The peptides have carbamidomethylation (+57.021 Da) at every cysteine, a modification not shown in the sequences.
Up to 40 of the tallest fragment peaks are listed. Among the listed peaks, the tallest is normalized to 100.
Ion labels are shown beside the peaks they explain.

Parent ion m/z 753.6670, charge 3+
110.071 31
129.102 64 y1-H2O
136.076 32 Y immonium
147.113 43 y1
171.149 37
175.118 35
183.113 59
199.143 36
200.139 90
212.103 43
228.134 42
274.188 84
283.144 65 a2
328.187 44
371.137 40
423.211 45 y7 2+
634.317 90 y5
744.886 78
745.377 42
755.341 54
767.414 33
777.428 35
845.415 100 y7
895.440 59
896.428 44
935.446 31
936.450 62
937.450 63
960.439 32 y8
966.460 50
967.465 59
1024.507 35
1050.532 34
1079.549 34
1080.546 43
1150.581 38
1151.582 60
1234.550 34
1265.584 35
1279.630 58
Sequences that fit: {"FYPSGCQVTCVDPNPNFEK": 0.60}

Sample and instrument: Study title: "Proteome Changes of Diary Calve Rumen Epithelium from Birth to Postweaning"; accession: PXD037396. Sample organism: Bos taurus. Recorded for this sample: strain: Holstein; material: rumen epithelium. Cleavage enzyme: trypsin. For these measurements the instrument was Q Exactive HF and fragmentation was done by HCD.